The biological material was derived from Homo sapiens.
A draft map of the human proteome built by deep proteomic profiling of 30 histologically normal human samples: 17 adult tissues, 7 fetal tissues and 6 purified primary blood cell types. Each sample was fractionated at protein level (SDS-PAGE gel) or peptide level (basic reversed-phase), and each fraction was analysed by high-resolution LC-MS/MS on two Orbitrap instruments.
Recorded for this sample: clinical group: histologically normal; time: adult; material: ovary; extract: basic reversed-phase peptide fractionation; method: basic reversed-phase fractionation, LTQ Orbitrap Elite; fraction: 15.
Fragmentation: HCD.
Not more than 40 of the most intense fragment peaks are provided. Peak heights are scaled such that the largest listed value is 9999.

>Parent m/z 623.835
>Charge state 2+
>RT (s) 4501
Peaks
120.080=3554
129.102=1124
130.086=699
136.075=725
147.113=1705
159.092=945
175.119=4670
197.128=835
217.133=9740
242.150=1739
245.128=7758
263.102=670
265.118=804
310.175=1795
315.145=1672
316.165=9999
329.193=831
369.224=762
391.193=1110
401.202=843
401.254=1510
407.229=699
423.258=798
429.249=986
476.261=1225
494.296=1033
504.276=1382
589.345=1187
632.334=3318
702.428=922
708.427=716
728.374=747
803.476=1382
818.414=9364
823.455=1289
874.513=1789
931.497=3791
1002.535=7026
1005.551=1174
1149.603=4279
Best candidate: PFAIWQITDR
Certainty: 99%
Elemental formula: C59H87N15O15; Monoisotopic mass: 1245.6506 Da; Explained intensity: 75%; Cleavages seen: 8 of 9; Source protein: Collagen alpha-1(XII) chain (COL12A1, Q99715); Residues: 2593-2602; Organism: Homo sapiens; Neutral mass: 1245.655 Da
Assignments: y1 at 175.119, y3 at 391.193, y4 at 504.276, y5 at 632.334, y6 at 818.414, y7 at 931.497, y8 at 1002.535, y9 at 1149.603, b2 at 245.128, b3 at 316.165, b4 at 429.249, a2 at 217.133, a4 at 401.254, internal-QI at 242.150, internal-WQ at 315.145, F immonium at 120.080, W immonium at 159.092